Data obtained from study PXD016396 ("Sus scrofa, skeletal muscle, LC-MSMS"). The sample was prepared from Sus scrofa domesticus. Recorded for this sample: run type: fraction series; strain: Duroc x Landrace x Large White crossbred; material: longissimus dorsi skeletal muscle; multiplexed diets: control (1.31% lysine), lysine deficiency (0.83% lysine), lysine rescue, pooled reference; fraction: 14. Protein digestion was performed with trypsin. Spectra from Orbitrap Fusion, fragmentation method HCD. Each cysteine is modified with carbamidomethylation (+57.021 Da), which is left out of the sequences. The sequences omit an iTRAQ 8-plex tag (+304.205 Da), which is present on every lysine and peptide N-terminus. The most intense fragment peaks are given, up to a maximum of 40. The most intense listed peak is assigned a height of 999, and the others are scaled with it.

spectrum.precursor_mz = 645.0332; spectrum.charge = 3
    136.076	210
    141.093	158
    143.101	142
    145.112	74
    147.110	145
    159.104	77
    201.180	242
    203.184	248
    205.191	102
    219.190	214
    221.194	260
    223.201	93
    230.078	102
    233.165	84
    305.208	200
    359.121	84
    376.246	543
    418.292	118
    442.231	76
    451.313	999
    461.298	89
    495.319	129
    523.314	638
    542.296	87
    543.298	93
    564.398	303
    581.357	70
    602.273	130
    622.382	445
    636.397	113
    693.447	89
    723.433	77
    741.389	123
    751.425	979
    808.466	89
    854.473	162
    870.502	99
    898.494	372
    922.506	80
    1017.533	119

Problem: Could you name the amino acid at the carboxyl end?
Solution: K = lysine.

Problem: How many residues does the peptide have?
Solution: 11 residues long.

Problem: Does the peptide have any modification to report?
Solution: No, none.

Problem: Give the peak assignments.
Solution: y1 at 451.313, y2 at 564.398, y3 at 693.447, y4 at 808.466, y5 at 922.506, b1 at 376.246, b2 at 523.314, b3 at 622.382, b4 at 751.425, b5 at 898.494, a2 at 495.319, a4 at 723.433, a5 at 870.502, intact tag at 305.208

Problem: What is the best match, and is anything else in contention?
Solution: AFVEFLNDEIK
Probability correct: 0.99

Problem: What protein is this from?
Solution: Complement component 1 Q subcomponent-binding protein, mitochondrial (C1QBP, A0A0D5BWD2), residues 81 to 91; number of other genes with the same peptide: 8.

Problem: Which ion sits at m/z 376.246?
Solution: The peak at m/z 376.246 belongs to b1, i.e. the first residue (A), charge 1+.

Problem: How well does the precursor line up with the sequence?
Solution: Theoretical m/z 645.0345; mass error -2.1 ppm.